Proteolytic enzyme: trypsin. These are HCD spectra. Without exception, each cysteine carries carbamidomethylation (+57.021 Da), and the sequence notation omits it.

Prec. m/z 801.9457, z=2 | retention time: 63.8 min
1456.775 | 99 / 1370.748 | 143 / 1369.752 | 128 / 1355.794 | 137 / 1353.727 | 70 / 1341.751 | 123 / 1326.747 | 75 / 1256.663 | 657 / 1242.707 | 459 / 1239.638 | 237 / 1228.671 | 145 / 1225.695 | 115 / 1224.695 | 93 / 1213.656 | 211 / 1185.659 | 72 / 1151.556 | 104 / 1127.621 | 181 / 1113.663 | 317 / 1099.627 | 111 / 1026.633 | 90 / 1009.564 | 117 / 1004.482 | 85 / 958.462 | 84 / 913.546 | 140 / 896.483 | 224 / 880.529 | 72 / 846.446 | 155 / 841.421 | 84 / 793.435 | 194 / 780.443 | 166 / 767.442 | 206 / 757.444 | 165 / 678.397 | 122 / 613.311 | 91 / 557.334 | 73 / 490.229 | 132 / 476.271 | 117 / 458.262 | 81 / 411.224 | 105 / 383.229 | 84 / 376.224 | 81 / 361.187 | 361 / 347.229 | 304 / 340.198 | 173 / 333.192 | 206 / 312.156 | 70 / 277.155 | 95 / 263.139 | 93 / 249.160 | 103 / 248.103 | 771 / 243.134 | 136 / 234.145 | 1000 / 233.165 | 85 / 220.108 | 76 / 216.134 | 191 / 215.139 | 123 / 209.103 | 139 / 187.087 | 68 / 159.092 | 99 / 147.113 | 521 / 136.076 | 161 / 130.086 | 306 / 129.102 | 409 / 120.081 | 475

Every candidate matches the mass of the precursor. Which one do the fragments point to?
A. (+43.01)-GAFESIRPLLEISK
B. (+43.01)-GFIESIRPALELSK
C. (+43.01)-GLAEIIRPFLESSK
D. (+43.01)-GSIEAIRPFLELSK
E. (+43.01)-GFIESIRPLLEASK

(+43.01)-GFIESIRPALELSK, option B.

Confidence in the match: high
Explained peaks:
- 147.113: y1 +K
- 234.145: y2 +S
- 347.229: y3 +L
- 476.271: y4 +E
- 757.444: y7 +PAL
- 913.546: y8 +R
- 1026.633: y9 +I
- 1113.663: y10 +S
- 557.334: y10²⁺
- 1242.707: y11 +E
- 1355.794: y12 +I
- 678.397: y12²⁺
- 248.103: b2 +(+43.01)-GF
- 361.187: b3 +I
- 490.229: b4 +E
- 846.446: b7 +SIR
- 1127.621: b10 +PAL
- 1256.663: b11 +E
- 1369.752: b12 +L
- 1456.775: b13 +S
- 129.102: y1-H2O
- 130.086: y1-NH3
- 216.134: y2-H2O
- 458.262: y4-H2O
- 1224.695: y11-H2O
- 1239.638: b11-NH3
- 220.108: a2
- 333.192: a3
- 1099.627: a10
- 1228.671: a11
- 1341.751: a12
- 793.435: precursor-NH3²⁺
- 215.139: int. IE-CO
- 243.134: int. IE
- 411.224: int. PALE
- 120.081: imm(F)
- 1225.695: y11-H2O 13C
- 1370.748: b12 13C